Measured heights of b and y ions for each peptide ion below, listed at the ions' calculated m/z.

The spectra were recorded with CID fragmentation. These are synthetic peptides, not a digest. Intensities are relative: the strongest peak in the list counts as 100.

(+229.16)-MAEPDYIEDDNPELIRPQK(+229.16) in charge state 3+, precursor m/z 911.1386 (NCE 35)
```
361.211 (9%) b1
376.276 (6%) y1
379.248 (1%) y4++
432.248 (11%) b2
435.790 (2%) y5++
492.332 (14%) y6++
561.290 (39%) b3
601.387 (22%) y3
605.379 (21%) y8++
662.401 (100%) y9++
719.914 (41%) y10++
757.488 (9%) y4
773.370 (34%) b5
777.428 (13%) y11++
841.949 (8%) y12++
870.572 (4%) y5
898.491 (2%) y13++
936.433 (10%) b6
980.023 (57%) y14++
983.656 (4%) y6
1037.536 (3%) y15++
1049.517 (8%) b7
1066.014 (9%) b16++
1086.063 (68%) y16++
1112.699 (2%) y7
1150.584 (5%) y17++
1178.560 (12%) b8
1186.103 (17%) y18++
1209.752 (9%) y8
1293.587 (15%) b9
1323.795 (5%) y9
1408.614 (23%) b10
1438.822 (2%) y10
1522.657 (6%) b11
1553.849 (2%) y11
1682.891 (1%) y12
1748.752 (1%) b13
```

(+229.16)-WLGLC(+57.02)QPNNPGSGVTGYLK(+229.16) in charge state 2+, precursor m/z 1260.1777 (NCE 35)
```
376.276 (8%) y1
416.250 (11%) b1
489.360 (7%) y2
529.334 (13%) b2
586.355 (19%) b3
604.348 (4%) y10++
652.423 (5%) y3
699.439 (19%) b4
709.445 (18%) y4
766.917 (3%) y13++
810.492 (25%) y5
830.946 (1%) y14++
859.470 (26%) b5
909.561 (6%) y6
910.962 (3%) y15++
966.582 (19%) y7
967.504 (6%) y16++
987.528 (75%) b6
996.015 (3%) y17++
1052.557 (3%) y18++
1053.614 (16%) y8
1084.581 (4%) b7
1110.636 (10%) y9
1198.624 (20%) b8
1207.688 (100%) y10
1312.667 (57%) b9
1321.731 (13%) y11
1409.720 (1%) b10
1435.774 (4%) y12
1466.741 (6%) b11
1532.827 (69%) y13
1553.773 (5%) b12
1610.795 (4%) b13
1660.886 (6%) y14
1709.863 (10%) b14
1810.911 (5%) b15
1820.916 (12%) y15
1867.932 (1%) b16
1934.000 (3%) y16
1991.022 (10%) y17
```

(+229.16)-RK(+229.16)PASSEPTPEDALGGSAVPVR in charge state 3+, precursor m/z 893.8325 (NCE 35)
```
371.240 (10%) y3
372.268 (2%) b2++
386.271 (3%) b1
456.313 (3%) b4++
463.775 (7%) y10++
470.309 (2%) y4
499.829 (3%) b5++
521.288 (2%) y11++
541.346 (2%) y5
543.345 (7%) b6++
607.867 (49%) b7++
628.378 (5%) y6
634.336 (7%) y13++
656.393 (9%) b8++
684.859 (18%) y14++
685.399 (14%) y7
706.917 (17%) b9++
733.386 (5%) y15++
742.421 (25%) y8
743.529 (12%) b2
755.443 (2%) b10++
797.907 (7%) y16++
819.964 (20%) b11++
840.582 (73%) b3
855.505 (21%) y9
877.478 (100%) b12++
911.619 (3%) b4
912.996 (8%) b13++
926.542 (59%) y10
969.538 (9%) b14++
998.651 (12%) b5
1026.560 (5%) b16++
1041.569 (13%) y11
1070.076 (5%) b17++
1085.683 (3%) b6
1105.594 (13%) b18++
1147.613 (7%) y21++
1155.129 (20%) b19++
1170.611 (3%) y12
1203.655 (1%) b20++
1214.726 (12%) b7
1253.189 (13%) b21++
1267.664 (20%) y13
1368.712 (4%) y14
1412.826 (6%) b9
1465.765 (26%) y15
1594.807 (1%) y16
1938.070 (1%) b14
```

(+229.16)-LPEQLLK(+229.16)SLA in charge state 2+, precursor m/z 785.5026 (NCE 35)
```
343.254 (43%) b1
440.307 (1%) b2
569.350 (11%) b3
614.379 (5%) y9++
640.921 (43%) b7++
647.429 (15%) y4
684.437 (45%) b8++
697.408 (8%) b4
740.979 (49%) b9++
760.513 (12%) y5
810.492 (8%) b5
873.597 (8%) y6
923.576 (8%) b6
1001.656 (13%) y7
1130.698 (2%) y8
1227.751 (100%) y9
```

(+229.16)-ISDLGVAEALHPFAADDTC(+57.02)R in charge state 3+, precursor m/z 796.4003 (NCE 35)
```
343.254 (4%) b1
436.197 (13%) y3
526.727 (6%) y9++
545.313 (15%) b3
551.224 (12%) y4
595.256 (9%) y10++
651.798 (2%) y11++
658.397 (5%) b4
666.251 (4%) y5
668.377 (54%) b11++
687.317 (6%) y12++
715.419 (15%) b5
716.904 (10%) b12++
737.288 (10%) y6
751.838 (8%) y13++
787.357 (18%) y14++
808.325 (8%) y7
814.487 (25%) b6
825.956 (8%) b14++
836.891 (2%) y15++
861.475 (6%) b15++
865.402 (2%) y16++
885.524 (7%) b7
918.988 (25%) b16++
955.394 (7%) y8
976.502 (25%) b17++
1014.567 (17%) b8
1022.973 (4%) y19++
1027.026 (3%) b18++
1052.447 (100%) y9
1085.604 (20%) b9
1107.041 (2%) b19++
1189.505 (10%) y10
1198.688 (48%) b10
1302.590 (1%) y11
1335.747 (5%) b11
```

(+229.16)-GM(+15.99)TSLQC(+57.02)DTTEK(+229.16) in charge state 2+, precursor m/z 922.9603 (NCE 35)
```
376.276 (33%) y1
707.414 (100%) y4
982.471 (17%) y6
1110.530 (17%) y7
1138.507 (50%) b8
1310.646 (17%) y9
```

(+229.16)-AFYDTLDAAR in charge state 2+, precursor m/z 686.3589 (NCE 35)
```
273.156 (5%) y5++
301.207 (16%) b1
317.193 (60%) y3
432.220 (4%) y4
448.276 (16%) b2
462.725 (1%) y8++
545.304 (3%) y5
611.339 (12%) b3
646.352 (92%) y6
726.366 (100%) b4
761.379 (9%) y7
827.414 (12%) b5
924.442 (14%) y8
940.498 (8%) b6
1055.525 (96%) b7
1071.510 (18%) y9
1126.562 (12%) b8
1197.599 (14%) b9
```

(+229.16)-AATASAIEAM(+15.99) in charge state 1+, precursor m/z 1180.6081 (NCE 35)
```
372.244 (3%) b2
473.292 (6%) b3
544.329 (11%) b4
631.361 (15%) b5
702.398 (38%) b6
815.482 (65%) b7
880.408 (1%) y9
944.525 (89%) b8
1015.562 (100%) b9
```

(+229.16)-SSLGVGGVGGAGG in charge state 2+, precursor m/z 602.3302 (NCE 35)
```
204.098 (4%) y3
261.119 (9%) y4
317.202 (9%) b1
318.141 (38%) y5
404.234 (4%) b2
417.209 (11%) y6
474.231 (17%) y7
517.318 (38%) b3
531.252 (74%) y8
574.340 (100%) b4
630.321 (9%) y9
673.408 (83%) b5
687.342 (28%) y10
730.430 (26%) b6
787.451 (83%) b7
800.426 (6%) y11
886.520 (96%) b8
887.458 (49%) y12
943.541 (26%) b9
1000.562 (15%) b10
```

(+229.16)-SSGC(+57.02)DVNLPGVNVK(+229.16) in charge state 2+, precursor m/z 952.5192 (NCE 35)
```
317.202 (2%) b1
376.276 (15%) y1
404.234 (2%) b2
461.256 (2%) b3
475.344 (7%) y2
589.387 (16%) y3
621.286 (4%) b4
688.456 (4%) y4
736.313 (68%) b5
745.477 (6%) y5
835.382 (16%) b6
842.530 (100%) y6
955.614 (7%) y7
1062.509 (67%) b8
1069.657 (15%) y8
1159.562 (2%) b9
1168.725 (28%) y9
1216.583 (3%) b10
1283.752 (3%) y10
1315.651 (9%) b11
1429.694 (5%) b12
1443.783 (1%) y11
1500.804 (2%) y12
1528.763 (7%) b13
1587.836 (2%) y13
```

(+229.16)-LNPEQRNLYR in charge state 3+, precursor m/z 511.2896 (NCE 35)
```
175.119 (5%) y1
338.182 (2%) y2
343.254 (3%) b1
425.238 (100%) y6++
451.266 (2%) y3
457.297 (17%) b2
484.280 (5%) b6++
538.286 (3%) y8++
541.301 (4%) b7++
565.309 (5%) y4
595.307 (2%) y9++
597.843 (9%) b8++
679.375 (15%) b9++
683.393 (36%) b4
```

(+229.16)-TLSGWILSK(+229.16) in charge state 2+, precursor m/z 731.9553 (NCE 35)
```
331.218 (38%) b1
376.276 (47%) y1
444.302 (41%) b2
463.308 (74%) y2
531.334 (40%) b3
566.850 (2%) y8++
576.392 (100%) y3
588.355 (36%) b4
689.476 (76%) y4
774.435 (77%) b5
875.555 (32%) y5
887.519 (83%) b6
932.577 (63%) y6
1000.603 (55%) b7
1019.609 (81%) y7
1087.635 (27%) b8
1132.693 (49%) y8
```